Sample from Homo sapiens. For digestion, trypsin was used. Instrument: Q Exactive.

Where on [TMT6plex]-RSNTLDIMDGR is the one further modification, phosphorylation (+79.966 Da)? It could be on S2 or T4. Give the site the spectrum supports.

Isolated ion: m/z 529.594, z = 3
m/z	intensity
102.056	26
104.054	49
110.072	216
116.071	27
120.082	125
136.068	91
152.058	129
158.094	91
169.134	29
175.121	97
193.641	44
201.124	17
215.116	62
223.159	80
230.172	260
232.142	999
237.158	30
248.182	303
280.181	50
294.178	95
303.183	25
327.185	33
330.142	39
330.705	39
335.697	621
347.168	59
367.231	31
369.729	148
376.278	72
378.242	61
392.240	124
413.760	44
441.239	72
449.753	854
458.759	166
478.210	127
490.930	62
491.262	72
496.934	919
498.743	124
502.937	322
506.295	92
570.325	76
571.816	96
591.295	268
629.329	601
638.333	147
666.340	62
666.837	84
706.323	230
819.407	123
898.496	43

The observation of b2++ at 237.158 and b3++ at 294.178 is consistent with T4 and inconsistent with S2. Position of the modification: T4. Written out: [TMT6plex]-RSNT[Phospho]LDIMDGR.

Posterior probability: 99%
Matched peaks: M immonium = 104.054 | y1-NH3+ = 158.094 | y1+ = 175.121 | b1++ = 193.641 | y2-NH3+ = 215.116 | tag ion = 230.172 | y2+ = 232.142 | b2++ = 237.158 | b3++ = 294.178 | y3-NH3+ = 330.142 | b4-H3PO4++ = 335.697 | y3+ = 347.168 | b5-H3PO4++ = 392.240 | b6-H3PO4++ = 449.753 | y4+ = 478.210 | precursor-H3PO4+++ = 496.934 | b6++ = 498.743 | b7-H3PO4++ = 506.295 | b3-NH3+ = 570.325 | b8-H3PO4++ = 571.816 | y5+ = 591.295 | b9-H3PO4++ = 629.329 | y6+ = 706.323 | y7+ = 819.407 | b6-H3PO4+ = 898.496